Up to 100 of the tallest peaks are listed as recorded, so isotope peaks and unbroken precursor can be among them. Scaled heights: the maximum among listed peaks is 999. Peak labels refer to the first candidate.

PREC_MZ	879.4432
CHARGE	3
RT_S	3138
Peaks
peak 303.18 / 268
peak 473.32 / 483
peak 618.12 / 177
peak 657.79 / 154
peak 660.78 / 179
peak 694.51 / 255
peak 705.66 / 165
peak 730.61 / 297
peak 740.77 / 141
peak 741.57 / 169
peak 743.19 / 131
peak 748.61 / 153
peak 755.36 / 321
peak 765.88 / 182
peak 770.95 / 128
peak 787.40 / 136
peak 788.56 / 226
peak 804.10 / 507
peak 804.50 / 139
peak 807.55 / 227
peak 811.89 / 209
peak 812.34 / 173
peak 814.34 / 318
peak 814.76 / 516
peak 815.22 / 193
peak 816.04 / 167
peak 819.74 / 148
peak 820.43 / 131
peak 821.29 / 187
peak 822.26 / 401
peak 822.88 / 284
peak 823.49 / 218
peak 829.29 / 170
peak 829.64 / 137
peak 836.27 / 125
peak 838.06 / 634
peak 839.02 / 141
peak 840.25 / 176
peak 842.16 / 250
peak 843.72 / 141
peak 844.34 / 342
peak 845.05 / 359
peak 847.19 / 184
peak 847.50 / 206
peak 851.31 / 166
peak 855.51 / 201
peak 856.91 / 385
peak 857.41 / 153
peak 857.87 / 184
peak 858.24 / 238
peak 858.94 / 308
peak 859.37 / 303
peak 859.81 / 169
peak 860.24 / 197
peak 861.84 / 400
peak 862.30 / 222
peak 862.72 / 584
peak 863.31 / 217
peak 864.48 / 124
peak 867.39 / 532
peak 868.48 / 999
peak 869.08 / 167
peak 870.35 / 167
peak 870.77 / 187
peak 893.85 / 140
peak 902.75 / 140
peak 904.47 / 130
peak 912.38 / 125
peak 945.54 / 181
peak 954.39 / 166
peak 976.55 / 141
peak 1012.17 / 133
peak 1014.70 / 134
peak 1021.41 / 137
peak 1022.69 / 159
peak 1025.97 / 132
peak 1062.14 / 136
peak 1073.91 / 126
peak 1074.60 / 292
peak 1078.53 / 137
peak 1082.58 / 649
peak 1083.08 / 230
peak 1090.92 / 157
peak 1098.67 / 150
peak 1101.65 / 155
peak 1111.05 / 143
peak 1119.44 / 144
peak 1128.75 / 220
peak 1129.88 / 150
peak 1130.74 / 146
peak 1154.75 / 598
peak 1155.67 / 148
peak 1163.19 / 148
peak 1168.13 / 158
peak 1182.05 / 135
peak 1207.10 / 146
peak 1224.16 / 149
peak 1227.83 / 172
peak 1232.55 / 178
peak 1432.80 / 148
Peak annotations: 303.18 = y2, 473.32 = y4, 694.51 = y12²⁺ or b6, 705.66 = b12²⁺, 804.50 = b7-H2O, 811.89 = b14²⁺, 814.76 = y7, 822.26 = b7, 855.51 = b15²⁺, 1014.70 = y9, 1025.97 = b18²⁺, 1082.58 = b19²⁺, 1111.05 = b20²⁺, 1128.75 = y10, 1129.88 = y10 13C, 1227.83 = y11
Proposed peptide: C[Carbamidomethyl]VLSHPQALDQC[Carbamidomethyl]VNSLNNLGIQR
Certainty: near certain
Alternatives: none
PTMs: carbamidomethylation on C1 and carbamidomethylation on C12
Precursor error: +4.5 ppm
Share of listed intensity explained: 19%
Cleavages seen: 10 of 22
Neutral mass: 2635.308 Da
Residues whose order the peaks leave open: C1-Q7, A8-C12, Q22-R23

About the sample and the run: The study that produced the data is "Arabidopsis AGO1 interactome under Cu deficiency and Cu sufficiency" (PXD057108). The material is from Arabidopsis thaliana. Sample details: strain: Col-0; material: seedlings; time: 12 days growth; extract: Strep-Tactin affinity purification of TST-AGO1 complexes. Peptides were produced with trypsin as the protease. Tandem mass spectra were obtained on Orbitrap Fusion by means of CID fragmentation. Fragments were measured at unit resolution, so match them within 0.5 m/z.